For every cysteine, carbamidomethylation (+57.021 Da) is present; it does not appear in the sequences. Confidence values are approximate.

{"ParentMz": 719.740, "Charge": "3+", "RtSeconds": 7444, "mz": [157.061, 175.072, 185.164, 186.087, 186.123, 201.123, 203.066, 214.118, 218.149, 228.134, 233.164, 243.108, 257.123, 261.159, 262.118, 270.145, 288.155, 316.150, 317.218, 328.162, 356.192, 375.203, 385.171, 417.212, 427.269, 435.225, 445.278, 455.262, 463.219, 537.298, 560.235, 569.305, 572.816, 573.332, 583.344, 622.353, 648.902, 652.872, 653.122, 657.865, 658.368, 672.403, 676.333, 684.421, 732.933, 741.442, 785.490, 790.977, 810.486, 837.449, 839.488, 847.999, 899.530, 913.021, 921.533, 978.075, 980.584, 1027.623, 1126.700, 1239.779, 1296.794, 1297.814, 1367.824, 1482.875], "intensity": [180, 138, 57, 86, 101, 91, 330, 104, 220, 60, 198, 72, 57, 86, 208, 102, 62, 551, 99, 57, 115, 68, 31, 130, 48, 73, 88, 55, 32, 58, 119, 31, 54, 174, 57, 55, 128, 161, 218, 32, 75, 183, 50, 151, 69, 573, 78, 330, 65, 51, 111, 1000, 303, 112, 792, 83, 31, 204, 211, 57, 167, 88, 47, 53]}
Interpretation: SDLFNVNAGIVKNLVQQVAK, 99%
Mods: none | Monoisotopic mass: 2156.1954 Da | Matched intensity: 84% | Bond coverage: 17 of 19 | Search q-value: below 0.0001 | Residues whose order the peaks leave open: S1-D2, A19-K20
Assignments:
- y2, 218.149
- y3, 317.218
- y4, 445.278
- y5, 573.332
- y6, 672.403
- y7, 785.490
- y8, 899.530
- y9, 1027.623
- y10, 1126.700
- y11, 1239.779
- y12, 1296.794
- y12 2+, 648.902
- y13, 1367.824
- y13 2+, 684.421
- y14 2+, 741.442
- y15 2+, 790.977
- y16 2+, 847.999
- y17 2+, 921.533
- y18 2+, 978.075
- b2, 203.066
- b3, 316.150
- b4, 463.219
- b6, 676.333
- y2-NH3, 201.123
- y4-H2O, 427.269
- y14-NH3 2+, 732.933
- y16-NH3 2+, 839.488
- y17-NH3 2+, 913.021
- b5-NH3, 560.235
- a2, 175.072
- a3, 288.155
- a4, 435.225
- int NA, 186.087
- int NV-CO, 186.123
- int NV, 214.118
- int NL, 228.134
- int LF-CO, 233.164
- int NAG, 243.108
- int QQ, 257.123
- int LF, 261.159
- int FN, 262.118
- int NVN, 328.162
- int VQQ, 356.192
- int LFN, 375.203
- int NLVQ, 455.262

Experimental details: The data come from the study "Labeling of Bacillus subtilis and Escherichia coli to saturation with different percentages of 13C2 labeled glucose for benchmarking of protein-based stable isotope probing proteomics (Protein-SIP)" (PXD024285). Organisms in this study: Escherichia coli and Bacillus subtilis subsp. subtilis 6051-HGW. Benchmark for protein-based stable isotope probing: Escherichia coli and Bacillus subtilis pure cultures were grown to saturation labeling with glucose in which 0 to 10% was replaced by single-carbon labeled 13C2 glucose (eight levels, triplicate cultures). Proteomes were measured to test algorithms estimating 13C content of peptides. Cell pellets lysed in SDS/DTT buffer at 95 °C, FASP tryptic digestion; 400-800 ng peptides on C18 precolumn and 50 cm PepMap C18 column, 140 min gradient, Q Exactive Plus, MS1 resolution 70,000, data-dependent MS/MS. Proteolysis was carried out with trypsin. Spectra were recorded on Q Exactive Plus using HCD fragmentation.